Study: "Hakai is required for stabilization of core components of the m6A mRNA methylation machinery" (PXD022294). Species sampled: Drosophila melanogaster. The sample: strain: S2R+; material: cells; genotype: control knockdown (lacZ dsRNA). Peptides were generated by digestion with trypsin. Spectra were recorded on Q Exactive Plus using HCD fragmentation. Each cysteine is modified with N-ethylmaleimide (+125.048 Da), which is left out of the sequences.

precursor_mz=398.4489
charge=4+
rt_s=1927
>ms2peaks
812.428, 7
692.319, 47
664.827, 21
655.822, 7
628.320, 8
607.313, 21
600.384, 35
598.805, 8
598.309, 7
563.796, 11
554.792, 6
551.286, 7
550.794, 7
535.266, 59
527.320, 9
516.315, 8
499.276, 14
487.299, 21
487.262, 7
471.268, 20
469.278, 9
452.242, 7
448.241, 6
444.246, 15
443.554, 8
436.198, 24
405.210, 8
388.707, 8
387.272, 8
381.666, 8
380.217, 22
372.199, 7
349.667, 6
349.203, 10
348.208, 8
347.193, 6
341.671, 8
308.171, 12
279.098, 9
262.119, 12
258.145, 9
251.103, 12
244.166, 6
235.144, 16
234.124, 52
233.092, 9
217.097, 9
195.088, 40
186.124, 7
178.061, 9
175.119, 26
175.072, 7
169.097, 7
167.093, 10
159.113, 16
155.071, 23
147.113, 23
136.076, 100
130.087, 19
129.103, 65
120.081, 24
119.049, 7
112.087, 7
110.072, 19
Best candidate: VYDSEGKLNHTAEK
Conf.: near certain
Alternative assignments: none in contention
Modifications: none
Formula: C68H107N19O25
Precursor mass error: -1.3 ppm
Share of listed intensity explained: 37%
Bonds covered: 8 of 13
Precursor neutral mass: 1589.766 Da
Interpreted peaks:
136.076: imm(Y)
129.103: y1-H2O
147.113: y1
607.313: y11^2
664.827: y12^2
130.087: y1-NH3
110.072: imm(H)
235.144: a2
499.276: y9^2
563.796: y10^2
258.145: y2-H2O
381.666: b7-NH3^2
598.805: y11-NH3^2
443.554: y12^3
405.210: y11^3
655.822: y12-H2O^2
598.309: y11-H2O^2
812.428: y7
347.193: y3
448.241: y4
554.792: y10-H2O^2